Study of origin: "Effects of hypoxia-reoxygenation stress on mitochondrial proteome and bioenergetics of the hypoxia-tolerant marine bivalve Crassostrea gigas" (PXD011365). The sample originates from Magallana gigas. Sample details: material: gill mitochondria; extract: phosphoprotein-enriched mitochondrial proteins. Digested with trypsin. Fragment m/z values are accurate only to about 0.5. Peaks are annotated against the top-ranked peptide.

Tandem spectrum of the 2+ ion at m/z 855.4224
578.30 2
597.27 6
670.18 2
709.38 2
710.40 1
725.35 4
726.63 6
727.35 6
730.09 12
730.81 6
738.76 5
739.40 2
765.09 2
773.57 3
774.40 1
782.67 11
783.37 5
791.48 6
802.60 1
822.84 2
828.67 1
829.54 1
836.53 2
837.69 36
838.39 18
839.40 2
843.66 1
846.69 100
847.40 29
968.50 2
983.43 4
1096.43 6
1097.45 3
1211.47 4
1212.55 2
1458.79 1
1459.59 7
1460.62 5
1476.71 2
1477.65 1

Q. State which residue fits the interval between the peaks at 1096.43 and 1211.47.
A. Here the gap is 115.04, a match for aspartate (D) with its residue mass of 115.03.

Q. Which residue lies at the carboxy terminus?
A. Lysine, symbol K.

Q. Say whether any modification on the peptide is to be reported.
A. No, there is none to report.

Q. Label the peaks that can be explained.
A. {"p-H2O^2": 846.69, "p-NH3^2": 847.40, "b7-H2O": 838.39, "b12-H2O^2": 730.09, "b13^2 or y13-H2O^2": 782.67, "b12-NH3": 1459.59, "y9": 1096.43, "b5-NH3": 597.27, "y13^2": 791.48, "b6": 727.35, "b12-NH3 M+1": 1460.62, "b12^2": 738.76, "y10": 1211.47, "y8": 983.43, "y6": 725.35, "y9 M+1": 1097.45, "y10 M+1": 1212.55, "b6-H2O": 709.38}

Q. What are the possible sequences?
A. QEIKDIEEGRYDSK (confident)

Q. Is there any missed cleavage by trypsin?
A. 2 missed, following K4 and R10.